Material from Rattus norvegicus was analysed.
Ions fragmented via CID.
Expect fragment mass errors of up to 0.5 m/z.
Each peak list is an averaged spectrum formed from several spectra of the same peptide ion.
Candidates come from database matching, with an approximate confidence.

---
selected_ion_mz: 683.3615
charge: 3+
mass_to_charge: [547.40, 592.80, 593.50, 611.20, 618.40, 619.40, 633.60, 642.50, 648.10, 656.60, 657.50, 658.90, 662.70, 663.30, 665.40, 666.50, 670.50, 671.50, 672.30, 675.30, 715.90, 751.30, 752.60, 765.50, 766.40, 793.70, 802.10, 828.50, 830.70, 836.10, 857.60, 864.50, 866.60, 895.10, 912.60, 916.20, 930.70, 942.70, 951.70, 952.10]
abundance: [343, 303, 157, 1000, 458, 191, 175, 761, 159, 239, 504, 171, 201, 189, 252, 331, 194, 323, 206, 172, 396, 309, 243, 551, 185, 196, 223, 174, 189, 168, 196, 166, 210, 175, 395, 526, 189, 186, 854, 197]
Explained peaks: 547.40 (y5) | 592.80 (b10^2+) | 618.40 (y6) | 619.40 (y6 isotope) | 642.50 (b11^2+) | 715.90 (b12^2+) | 751.30 (b13^2+) | 752.60 (y13^2+) | 765.50 (y7) | 766.40 (y7 isotope) | 802.10 (b14^2+) | 857.60 (b15-18^2+ or y15-18^2+) | 864.50 (y8) | 866.60 (b15^2+ or y15^2+) | 895.10 (b16^2+) | 930.70 (y16^2+) | 942.70 (b8 or b17-18^2+) | 951.70 (b17^2+)
Ranked matches:
- TSQDLIHFLEVFATEGLK (99%)
Modified residues: none
Molecular formula: C94H146N22O29
Share of listed intensity explained: 49%
Bond coverage: 9 of 17
Residues whose order the peaks leave open: T1-S2, Q3-L5, I6-E10, E15-G16